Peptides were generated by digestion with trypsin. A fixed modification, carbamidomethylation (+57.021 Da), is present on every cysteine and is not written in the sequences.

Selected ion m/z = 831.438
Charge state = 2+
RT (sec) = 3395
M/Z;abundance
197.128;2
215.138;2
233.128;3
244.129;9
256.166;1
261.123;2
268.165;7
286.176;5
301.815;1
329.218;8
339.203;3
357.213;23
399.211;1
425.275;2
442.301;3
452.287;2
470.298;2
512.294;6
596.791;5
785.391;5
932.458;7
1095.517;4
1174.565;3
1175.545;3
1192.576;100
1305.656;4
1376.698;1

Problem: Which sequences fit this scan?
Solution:
#1 ITAAIPYFGTDIHSR, almost certain

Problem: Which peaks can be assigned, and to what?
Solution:
mz,ion
399.211,y3
512.294,y4
785.391,y7
932.458,y8
1095.517,y9
1192.576,y10
596.791,y10++
1305.656,y11
1376.698,y12
215.138,b2
286.176,b3
357.213,b4
470.298,b5
1174.565,y10-H2O
1175.545,y10-NH3
197.128,b2-H2O
268.165,b3-H2O
339.203,b4-H2O
452.287,b5-H2O
329.218,a4
442.301,a5
233.128,int(PY-CO)
244.129,int(TAA)
256.166,int(AAI)
261.123,int(PY)

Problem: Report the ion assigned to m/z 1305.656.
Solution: That's y11 at m/z 1305.656, in other words the last 11 residues (IPYFGTDIHSR), charge 1+.

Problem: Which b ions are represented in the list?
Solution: b2, b3, b4 and b5.